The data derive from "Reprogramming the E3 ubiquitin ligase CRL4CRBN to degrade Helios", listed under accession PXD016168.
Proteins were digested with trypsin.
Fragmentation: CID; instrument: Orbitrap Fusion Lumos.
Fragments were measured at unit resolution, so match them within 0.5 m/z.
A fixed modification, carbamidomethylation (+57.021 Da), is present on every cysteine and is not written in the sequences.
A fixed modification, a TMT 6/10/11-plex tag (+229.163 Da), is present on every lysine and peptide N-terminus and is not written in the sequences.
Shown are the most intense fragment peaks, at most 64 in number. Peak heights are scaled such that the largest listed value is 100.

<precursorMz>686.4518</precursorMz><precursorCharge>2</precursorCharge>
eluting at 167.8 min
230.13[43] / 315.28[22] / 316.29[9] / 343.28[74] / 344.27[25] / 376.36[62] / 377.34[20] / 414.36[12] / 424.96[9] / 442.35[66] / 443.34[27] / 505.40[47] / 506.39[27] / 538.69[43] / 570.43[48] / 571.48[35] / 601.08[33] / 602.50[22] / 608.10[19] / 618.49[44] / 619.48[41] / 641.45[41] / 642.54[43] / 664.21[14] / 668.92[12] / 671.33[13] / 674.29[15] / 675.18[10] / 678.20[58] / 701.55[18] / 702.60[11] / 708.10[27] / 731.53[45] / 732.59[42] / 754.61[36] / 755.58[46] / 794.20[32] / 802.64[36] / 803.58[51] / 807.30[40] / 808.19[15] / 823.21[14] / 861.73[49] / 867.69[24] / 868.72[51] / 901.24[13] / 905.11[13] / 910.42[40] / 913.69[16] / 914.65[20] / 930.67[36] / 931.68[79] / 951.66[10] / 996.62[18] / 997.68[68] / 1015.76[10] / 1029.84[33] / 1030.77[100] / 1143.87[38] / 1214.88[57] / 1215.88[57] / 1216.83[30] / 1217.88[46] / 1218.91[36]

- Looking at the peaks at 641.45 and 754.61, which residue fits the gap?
  The gap equals 113.16 and corresponds to leucine or isoleucine (L/I), which has a residue mass of 113.08.

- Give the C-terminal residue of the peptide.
  K, lysine.

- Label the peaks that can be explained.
  376.36: y1 +K
505.40: y2 +E
618.49: y3 +L
731.53: y4 +L
802.64: y5 +A
930.67: y6 +Q
1029.84: y7 +V
343.28: b1 +L
442.35: b2 +V
570.43: b3 +Q
641.45: b4 +A
754.61: b5 +L
867.69: b6 +L
996.62: b7 +E
913.69: y6-NH3
315.28: a1
414.36: a2
377.34: y1 13C
443.34: b2 13C

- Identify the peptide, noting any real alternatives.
  1. LVQALLEK [0.99]